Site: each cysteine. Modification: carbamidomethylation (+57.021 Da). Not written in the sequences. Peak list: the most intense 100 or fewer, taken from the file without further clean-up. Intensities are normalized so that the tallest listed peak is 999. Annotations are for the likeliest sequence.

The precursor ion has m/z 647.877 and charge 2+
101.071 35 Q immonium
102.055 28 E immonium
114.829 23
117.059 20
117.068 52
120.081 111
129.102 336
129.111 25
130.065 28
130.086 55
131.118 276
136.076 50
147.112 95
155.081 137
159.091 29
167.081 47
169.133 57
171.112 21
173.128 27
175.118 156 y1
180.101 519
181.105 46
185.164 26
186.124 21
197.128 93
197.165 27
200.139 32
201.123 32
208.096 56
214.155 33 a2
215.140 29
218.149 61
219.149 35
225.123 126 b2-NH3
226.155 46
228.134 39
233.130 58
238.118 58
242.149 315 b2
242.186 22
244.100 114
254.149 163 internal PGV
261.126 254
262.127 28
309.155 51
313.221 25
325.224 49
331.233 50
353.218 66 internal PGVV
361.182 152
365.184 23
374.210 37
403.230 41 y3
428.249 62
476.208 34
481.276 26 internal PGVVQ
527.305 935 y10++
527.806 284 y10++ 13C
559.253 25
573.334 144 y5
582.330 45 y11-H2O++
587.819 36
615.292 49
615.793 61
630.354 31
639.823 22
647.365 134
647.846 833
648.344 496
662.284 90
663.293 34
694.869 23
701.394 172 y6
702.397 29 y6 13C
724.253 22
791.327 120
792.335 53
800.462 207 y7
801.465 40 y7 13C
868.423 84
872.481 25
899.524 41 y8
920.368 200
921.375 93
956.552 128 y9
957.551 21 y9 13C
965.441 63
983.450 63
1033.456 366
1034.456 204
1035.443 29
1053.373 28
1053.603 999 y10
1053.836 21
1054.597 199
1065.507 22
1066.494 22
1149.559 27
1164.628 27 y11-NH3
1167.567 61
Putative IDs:
- LQPGVVQGIVER (very high, 99%)
Modified residues: none
Matched intensity: 37%
Backbone bonds with an ion: 8 of 11
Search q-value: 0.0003
Protein match: RecQ mediated genome instability protein 1 OB-fold domain-containing protein (AXG93_673s1240, A0A176WIJ2)
Species: Marchantia polymorpha
Measured neutral mass: 1293.739 Da

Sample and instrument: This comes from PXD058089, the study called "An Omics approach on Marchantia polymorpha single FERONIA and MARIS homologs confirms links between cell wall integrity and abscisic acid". Sampled organism(s): Marchantia polymorpha. The study compares Marchantia polymorpha knock-down mutants of the FERONIA homolog (Mpfer-1) and the MARIS homolog (Mpmri-1) with wild-type Tak-1 and Tak-2 by transcriptomics and proteomics. It asks how these cell wall integrity components regulate defense and abscisic acid responses. Sample conditions: run type: fraction series; material: thallus with rhizoids; pooled conditions: Tak-1, Tak-2, Mpfer-1, Mpmri-1; extract: strong cation exchange fractionation; fraction: SCX fraction 7. Proteins were digested with trypsin. Note that the data were acquired on Q Exactive Plus with HCD fragmentation.